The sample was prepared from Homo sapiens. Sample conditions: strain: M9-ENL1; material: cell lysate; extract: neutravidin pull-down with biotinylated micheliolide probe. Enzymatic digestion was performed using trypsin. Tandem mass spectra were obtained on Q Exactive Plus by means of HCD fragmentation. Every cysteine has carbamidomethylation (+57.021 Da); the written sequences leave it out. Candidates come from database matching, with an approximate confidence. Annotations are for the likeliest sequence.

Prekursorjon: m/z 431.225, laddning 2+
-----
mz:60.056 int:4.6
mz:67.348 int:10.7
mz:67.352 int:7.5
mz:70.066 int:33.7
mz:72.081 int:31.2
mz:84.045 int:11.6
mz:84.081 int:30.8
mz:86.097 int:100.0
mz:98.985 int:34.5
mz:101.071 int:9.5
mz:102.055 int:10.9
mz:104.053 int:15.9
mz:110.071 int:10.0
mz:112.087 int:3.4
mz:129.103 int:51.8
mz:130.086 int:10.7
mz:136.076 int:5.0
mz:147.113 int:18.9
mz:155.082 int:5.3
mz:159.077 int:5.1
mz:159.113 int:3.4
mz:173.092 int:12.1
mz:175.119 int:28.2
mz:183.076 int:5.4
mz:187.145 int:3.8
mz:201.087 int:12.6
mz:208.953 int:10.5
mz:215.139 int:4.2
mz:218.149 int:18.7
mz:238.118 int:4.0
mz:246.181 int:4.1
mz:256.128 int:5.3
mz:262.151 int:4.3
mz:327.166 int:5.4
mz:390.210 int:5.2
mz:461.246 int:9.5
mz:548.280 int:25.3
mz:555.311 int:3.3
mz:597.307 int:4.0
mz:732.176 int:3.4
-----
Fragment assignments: 86.097 immonium L/I | 175.119 y1 | 548.280 y5 | 201.087 b2 | 173.092 a2 | 84.045 immonium E-18 | 102.055 a1 | 101.071 immonium Q | 461.246 y4 | 183.076 b2-18 | 390.210 y3 | 262.151 y2 | 112.087 immonium R-17
Peptide: EALSAQSR
ID confidence: near certain
Molecular formula: C34H60N12O14 | Calculated mass: 860.4352 Da | Matched intensity: 41% | Bond coverage: 6 of 7 | Protein: Focadhesin (FOCAD, Q5VW36) | Protein positions: 1766-1773 | Organism: Homo sapiens | Neutral mass: 860.435 Da | Order not shown by the fragments: E1-A2